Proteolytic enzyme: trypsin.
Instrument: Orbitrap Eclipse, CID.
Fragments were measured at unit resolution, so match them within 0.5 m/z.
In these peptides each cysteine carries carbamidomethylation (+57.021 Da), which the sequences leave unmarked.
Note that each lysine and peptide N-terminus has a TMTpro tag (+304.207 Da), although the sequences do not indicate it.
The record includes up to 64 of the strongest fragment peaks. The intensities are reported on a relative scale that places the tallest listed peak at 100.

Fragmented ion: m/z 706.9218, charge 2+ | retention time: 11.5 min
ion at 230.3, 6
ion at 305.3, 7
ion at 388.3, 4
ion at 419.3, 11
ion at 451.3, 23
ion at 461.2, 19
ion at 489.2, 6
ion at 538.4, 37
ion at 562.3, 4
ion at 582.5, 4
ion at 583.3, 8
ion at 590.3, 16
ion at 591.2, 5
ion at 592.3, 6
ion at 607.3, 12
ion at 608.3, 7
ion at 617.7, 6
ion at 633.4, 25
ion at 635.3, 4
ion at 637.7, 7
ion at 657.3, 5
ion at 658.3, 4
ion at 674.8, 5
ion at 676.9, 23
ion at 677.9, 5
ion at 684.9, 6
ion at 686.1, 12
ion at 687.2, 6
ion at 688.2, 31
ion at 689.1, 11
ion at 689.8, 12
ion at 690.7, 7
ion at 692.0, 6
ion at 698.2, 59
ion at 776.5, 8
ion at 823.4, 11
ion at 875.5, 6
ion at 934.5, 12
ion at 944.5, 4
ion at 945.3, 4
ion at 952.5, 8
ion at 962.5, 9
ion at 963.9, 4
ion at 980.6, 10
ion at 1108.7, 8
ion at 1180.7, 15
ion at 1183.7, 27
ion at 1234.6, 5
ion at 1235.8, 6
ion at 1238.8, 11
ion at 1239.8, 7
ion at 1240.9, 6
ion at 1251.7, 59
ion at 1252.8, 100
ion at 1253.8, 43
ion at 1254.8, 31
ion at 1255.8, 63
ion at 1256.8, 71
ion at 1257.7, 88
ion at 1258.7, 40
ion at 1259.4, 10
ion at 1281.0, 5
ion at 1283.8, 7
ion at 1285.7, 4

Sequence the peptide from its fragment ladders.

The precursor m/z of 706.9218 at charge 2+ translates to a neutral mass of 1411.829 Da.

y series from the C-terminal end, starting value H2O + H+ (19.018):
y1 451.3: +432.3 = K(+304.21)
y2 538.4: +87.1 = S
y(n) 823.4: +285.0 = possibly E + R, or V + W
y(n) 952.5: +129.1 = E
What remains between the final y ion and the whole peptide (MH+)? 460.3 = R with the terminal +304.21

In the b series, reading runs from the N-terminus and begins at a proton (1.007):
b1 461.2: +460.2 = R with the terminal +304.21
b2 590.3: +129.1 = E
b(n) 776.5: +186.2 = possibly W, or A + D, or E + G, or S + V
b(n) 875.5: +99.0 = V
b(n) 962.5: +87.0 = S
Spacing between the final b ion and MH+ minus water: 432.3 = K(+304.21)

These steps get as far as RE<gap 186.2>VSK, leaving the gaps open.

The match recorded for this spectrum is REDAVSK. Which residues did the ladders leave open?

DA accounts for the 186.2 gap (calc. 186.064).
Total: 1411.828 Da calculated, 1411.829 Da from the precursor.

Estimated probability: 0.90
Ion assignments: precursor-H2O²⁺ (698.2), y(2) (538.4), y(1) (451.3), b(1) (461.2), b(2) (590.3), a(6) or y(6)-H2O (934.5), y(5) (823.4), b(6) (962.5), y(6) (952.5), b(4) (776.5), b(5) (875.5), b(2) isotope (591.2), b(6)-H2O (944.5), a(2) (562.3)